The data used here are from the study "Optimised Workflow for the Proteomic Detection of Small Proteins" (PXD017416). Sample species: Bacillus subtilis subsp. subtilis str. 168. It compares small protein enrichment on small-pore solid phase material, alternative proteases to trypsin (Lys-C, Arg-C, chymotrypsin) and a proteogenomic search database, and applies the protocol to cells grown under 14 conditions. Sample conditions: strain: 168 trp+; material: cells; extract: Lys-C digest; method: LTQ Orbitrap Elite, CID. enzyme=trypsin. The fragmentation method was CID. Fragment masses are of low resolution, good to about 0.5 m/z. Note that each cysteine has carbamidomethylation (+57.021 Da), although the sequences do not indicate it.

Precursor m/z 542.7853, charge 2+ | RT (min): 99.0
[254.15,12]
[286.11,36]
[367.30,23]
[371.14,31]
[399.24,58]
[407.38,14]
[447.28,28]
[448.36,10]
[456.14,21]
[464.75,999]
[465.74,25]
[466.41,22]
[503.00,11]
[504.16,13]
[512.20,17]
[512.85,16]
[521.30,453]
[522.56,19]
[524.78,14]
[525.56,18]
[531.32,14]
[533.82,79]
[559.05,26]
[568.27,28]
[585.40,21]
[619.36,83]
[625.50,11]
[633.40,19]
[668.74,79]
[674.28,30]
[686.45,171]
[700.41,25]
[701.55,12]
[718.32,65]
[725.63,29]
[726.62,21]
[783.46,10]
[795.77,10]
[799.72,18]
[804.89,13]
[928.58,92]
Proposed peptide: [Carbamyl]-LPLVDDQNK
ID confidence: 90%
Mods: carbamylation on the N-terminus
Monoisotopic mass: 1083.5560 Da
Error: +0.0 ppm
Protein's organism: Bacillus subtilis
Order not shown by the fragments: P2-L3, D5-K9
Assignments: 464.75 y8^2 | 928.58 y8 | 619.36 y5 | 533.82 precursor-18^2 | 718.32 y6 | 700.41 y6-18 | 367.30 b3 | 466.41 b4 | 701.55 y6-18 iso1